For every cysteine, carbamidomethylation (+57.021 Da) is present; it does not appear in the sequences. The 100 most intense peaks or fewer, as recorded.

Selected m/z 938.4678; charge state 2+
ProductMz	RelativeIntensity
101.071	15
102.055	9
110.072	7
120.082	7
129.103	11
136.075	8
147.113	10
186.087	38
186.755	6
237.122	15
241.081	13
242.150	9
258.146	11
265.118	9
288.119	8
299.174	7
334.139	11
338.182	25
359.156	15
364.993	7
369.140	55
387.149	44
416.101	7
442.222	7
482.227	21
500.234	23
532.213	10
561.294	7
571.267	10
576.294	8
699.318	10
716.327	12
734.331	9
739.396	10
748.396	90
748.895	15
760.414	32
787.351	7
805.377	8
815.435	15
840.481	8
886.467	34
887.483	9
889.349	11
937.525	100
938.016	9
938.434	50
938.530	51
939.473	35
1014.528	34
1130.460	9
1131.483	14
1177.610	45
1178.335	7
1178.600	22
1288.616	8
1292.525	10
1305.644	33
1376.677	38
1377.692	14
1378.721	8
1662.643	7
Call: EEQLAQYQANANQLQK (almost certain)
Matched intensity: 44%
Fragment annotation: 369.14 = b3-H2O+, 1177.61 = y10+, 387.15 = b3+, 186.09 = int AN, 1376.68 = y12+, 886.47 = y8+, 1014.53 = y9+, 1305.64 = y11+, 500.23 = b4+, 482.23 = b4-H2O+, 101.07 = immonium Q, 815.44 = y7+, 359.16 = a3+, 1377.69 = y12+ 13C, 241.08 = b2-H2O+, 129.10 = y1-H2O+, 258.15 = y2-NH3+, 571.27 = b5+, 699.32 = b6+, 147.11 = y1+, 242.15 = int QL, 102.06 = a1+, 1288.62 = y11-NH3+, 136.08 = immonium Y

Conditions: The sample originates from Homo sapiens. Experimental condition: material: cell line; strain: TOV112DR. Proteins were cut into peptides with trypsin. Fragmentation = HCD.